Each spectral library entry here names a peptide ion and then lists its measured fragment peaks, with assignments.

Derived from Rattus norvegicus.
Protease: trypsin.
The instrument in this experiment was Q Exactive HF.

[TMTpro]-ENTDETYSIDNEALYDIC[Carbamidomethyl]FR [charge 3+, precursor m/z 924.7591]
110.071 8
120.081 7 F immonium
136.076 89 Y immonium
173.128 11 int(SI-CO)
175.119 17 y1
201.123 8 int(SI)
230.077 7 int(DN)
230.170 6
233.092 5 int(YS-H2O)
237.123 5
244.093 9 int(NE)
245.077 5 int(DE)
251.102 5 int(YS)
305.215 8 whole tag
315.130 5 int(NEA)
322.187 10 y2
323.225 9
334.140 13
359.120 11 int(DNE)
373.686 5
413.130 5
430.157 5 int(DNEA)
434.257 16 b1
451.320 10
465.192 10 y3-NH3
482.218 28 y3
548.301 15 b2
559.236 8
595.302 61 y4
631.338 9 b3-H2O
649.348 21 b3
710.329 49 y5
764.375 69 b4
865.423 9 a5
873.392 100 y6
893.012 8
893.417 91 b5
950.433 8
966.468 10 a6
976.455 77 b6-H2O
986.476 66 y7
994.465 96 b6
1038.504 8
1057.514 83 y8
1111.523 7
1129.533 9 a7
1139.518 24 b7-H2O
1157.529 37 b7
1168.545 9 y9-H2O
1186.557 21 y9
1208.539 13
1226.550 63 b8-H2O
1244.561 32 b8
1300.599 31 y10
1339.635 13 b9-H2O
1357.645 6 b9
1398.601 15 y11-NH3
1415.626 50 y11
1472.672 11 b10
1528.710 11 y12
1598.719 6 y13-NH3
1615.741 16 y13
1697.742 6 b12-H2O
1715.757 30 b12
Estimated confidence: 99%

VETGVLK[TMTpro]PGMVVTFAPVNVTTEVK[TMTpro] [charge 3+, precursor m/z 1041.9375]
110.071 11
120.081 24 F immonium
136.076 6
138.055 22
168.066 8
169.134 9 int(PV-CO)
186.076 5
197.129 6 int(PV)
201.123 5 a2
204.087 22
229.119 7 b2
230.170 12
274.092 5
286.122 10 int(PGM)
305.215 21 whole tag
311.172 23 int(PVN)
323.225 19
357.196 7
382.245 5
385.191 20 int(PGMV)
388.288 29
410.240 11 int(PVNV)
451.320 61 y1
461.305 8
465.246 7
484.259 13 int(PGMVV)
501.183 8
522.357 7
546.394 13 int(LK[TMTpro])
550.389 32 y2
567.296 11
572.220 10
574.389 5
585.306 7 int(PGMVVT)
643.259 7
645.883 5 y9^2
679.432 19 y3
691.341 7
702.484 10 int(GVLK[TMTpro])
762.377 14
780.479 38 y4
803.416 7
803.531 19
875.463 10
881.527 62 y5
932.574 17
980.596 14 y6
1001.565 9
1003.648 8 a7
1022.531 8
1031.643 100 b7
1094.639 24 y7
1157.653 7
1272.740 7 y9-H2O
1290.761 79 y9
1316.759 13 b10
1348.793 5
1361.798 13 y10
1415.827 19 b11
1508.873 5 y11
1514.898 7 b12
1609.917 6 y12
1834.047 9 b15
2081.135 22
Estimated confidence: 99%